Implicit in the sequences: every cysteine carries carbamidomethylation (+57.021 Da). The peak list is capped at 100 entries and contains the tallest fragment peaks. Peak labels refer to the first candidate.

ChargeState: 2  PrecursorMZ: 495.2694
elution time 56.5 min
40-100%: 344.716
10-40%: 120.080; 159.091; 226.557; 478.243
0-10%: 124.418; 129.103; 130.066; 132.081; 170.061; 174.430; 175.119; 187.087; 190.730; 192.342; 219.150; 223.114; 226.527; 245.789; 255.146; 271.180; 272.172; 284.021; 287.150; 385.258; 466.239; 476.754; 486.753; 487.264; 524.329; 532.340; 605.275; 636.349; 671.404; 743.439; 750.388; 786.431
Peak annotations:
mz,ion
175.119,y1
272.172,y2
385.258,y3
271.180,y4^2
344.716,y5^2
605.275,b4
255.146,y2-NH3
524.329,y4-NH3
671.404,y5-NH3
786.431,y6-NH3
486.753,p-NH3^2
120.080,immonium F
159.091,immonium W
Best match: WDFRIPR 0.99
Modified residues: none
Share of listed intensity explained: 60%
Bond coverage: 5 of 6

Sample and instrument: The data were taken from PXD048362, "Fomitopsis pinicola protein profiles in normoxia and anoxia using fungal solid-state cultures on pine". Sample source (organism): Fomitopsis pinicola. Digestion enzyme: trypsin. Instrument: Orbitrap Exploris 480.